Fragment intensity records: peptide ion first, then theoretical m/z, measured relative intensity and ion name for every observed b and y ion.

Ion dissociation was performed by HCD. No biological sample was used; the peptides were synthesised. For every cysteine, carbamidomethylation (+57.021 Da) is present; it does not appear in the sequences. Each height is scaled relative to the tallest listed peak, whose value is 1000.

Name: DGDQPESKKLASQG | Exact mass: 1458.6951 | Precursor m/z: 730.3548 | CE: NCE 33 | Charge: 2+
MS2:
1044.568 | 1000 (y10)
288.083 | 539 (b3)
416.141 | 457 (b4)
522.788 | 450 (y10++)
672.841 | 288 (y13++)
818.473 | 266 (y8)
603.346 | 240 (y6)
291.130 | 237 (y3)
204.098 | 220 (y2)
173.056 | 166 (b2)
586.817 | 149 (y11++)
692.839 | 119 (b13++)
1098.543 | 103 (b10)
1169.580 | 91 (b11)
362.167 | 89 (y4)
644.331 | 84 (y12++)
947.516 | 77 (y9)
731.441 | 72 (y7)
985.458 | 63 (b9)
1256.612 | 62 (b12)
585.293 | 59 (b11++)
513.194 | 44 (b5)
628.810 | 42 (b12++)

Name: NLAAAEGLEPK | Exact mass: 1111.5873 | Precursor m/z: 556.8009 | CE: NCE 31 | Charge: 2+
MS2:
885.468 | 1000 (y9)
228.134 | 650 (b2)
814.430 | 572 (y8)
244.166 | 383 (y2)
299.171 | 349 (b3)
743.393 | 305 (y7)
543.314 | 166 (y5)
672.356 | 157 (y6)
370.208 | 62 (b4)
373.208 | 57 (y3)
147.113 | 30 (y1)
486.292 | 20 (y4)
441.246 | 10 (b5)
998.552 | 9 (y10)
570.288 | 8 (b6)
443.237 | 8 (y9++)
869.436 | 7 (b9)
740.394 | 7 (b8)
627.310 | 5 (b7)

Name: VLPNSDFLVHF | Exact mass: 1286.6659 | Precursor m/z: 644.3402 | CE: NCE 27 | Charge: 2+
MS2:
538.264 | 1000 (y9++)
1075.521 | 286 (y9)
864.425 | 94 (y7)
166.086 | 92 (y1)
213.160 | 90 (b2)
303.145 | 90 (y2)
978.468 | 73 (y8)
773.383 | 59 (b7)
594.806 | 44 (y10++)
662.366 | 32 (y5)
402.214 | 23 (y3)
777.393 | 22 (y6)
515.298 | 20 (y4)
1122.594 | 10 (b10)
561.801 | 9 (b10++)
626.314 | 8 (b6)
511.287 | 7 (b5)

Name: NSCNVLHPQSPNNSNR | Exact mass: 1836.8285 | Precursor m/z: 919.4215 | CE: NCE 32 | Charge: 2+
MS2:
1013.476 | 1000 (y9)
1150.535 | 283 (y10)
825.367 | 254 (b7)
1263.619 | 144 (y11)
575.224 | 114 (b5)
701.333 | 104 (y6)
575.771 | 44 (y10++)
476.156 | 40 (b4)
688.308 | 39 (b6)
788.365 | 37 (y7)

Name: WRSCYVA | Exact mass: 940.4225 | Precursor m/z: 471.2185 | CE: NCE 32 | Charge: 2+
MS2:
753.314 | 1000 (b5)
590.250 | 748 (b4)
189.123 | 115 (y2)
852.382 | 105 (b6)
295.629 | 84 (b4++)
343.188 | 63 (b2)
430.220 | 41 (b3)
377.160 | 33 (b5++)
755.350 | 7 (y6)

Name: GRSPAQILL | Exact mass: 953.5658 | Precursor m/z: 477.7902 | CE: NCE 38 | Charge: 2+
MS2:
597.310 | 1000 (b6)
710.394 | 360 (b7)
469.252 | 231 (b5)
245.186 | 111 (y2)
132.102 | 83 (y1)
299.159 | 76 (b6++)
235.130 | 51 (b5++)
301.162 | 44 (b3)
823.478 | 40 (b8)
214.130 | 32 (b2)
199.611 | 18 (b4++)
355.701 | 13 (b7++)

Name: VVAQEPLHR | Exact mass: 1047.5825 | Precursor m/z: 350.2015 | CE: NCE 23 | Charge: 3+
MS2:
425.730 | 1000 (y7++)
522.315 | 553 (y4)
475.264 | 384 (y8++)
651.357 | 374 (y5)
199.144 | 179 (b2)
390.212 | 102 (y6++)
779.416 | 61 (y6)
312.178 | 52 (y2)
175.119 | 51 (y1)
261.661 | 43 (y4++)
425.262 | 26 (y3)
850.453 | 22 (y7)
326.182 | 14 (y5++)
527.282 | 10 (b5)
270.181 | 6 (b3)
398.240 | 4 (b4)
156.593 | 2 (y2++)
624.335 | 2 (b6)
213.135 | 1 (y3++)

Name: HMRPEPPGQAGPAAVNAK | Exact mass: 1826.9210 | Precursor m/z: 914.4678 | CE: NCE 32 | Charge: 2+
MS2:
651.303 | 1000 (b5)
663.822 | 998 (b13++)
699.341 | 873 (b14++)
332.193 | 709 (y3)
805.896 | 423 (b16++)
841.415 | 420 (b17++)
1177.632 | 387 (y13)
1158.547 | 379 (b11)
425.208 | 373 (b3)
1101.526 | 372 (b10)
431.261 | 355 (y4)
579.777 | 345 (b11++)
1397.674 | 331 (b14)
748.875 | 329 (b15++)
218.150 | 323 (y2)
502.298 | 287 (y5)
628.304 | 248 (b12++)
1496.743 | 240 (b15)
1030.489 | 206 (b9)
147.113 | 196 (y1)
727.410 | 177 (y8)
670.388 | 169 (y7)
551.267 | 161 (b10++)
515.748 | 155 (b9++)
1326.637 | 129 (b13)
748.356 | 125 (b6)
1403.728 | 121 (y15)
845.938 | 100 (y17++)
269.107 | 99 (b2)
798.447 | 96 (y9)
780.418 | 96 (y16++)
902.430 | 89 (b8)
1610.786 | 70 (b16)
983.527 | 65 (y11)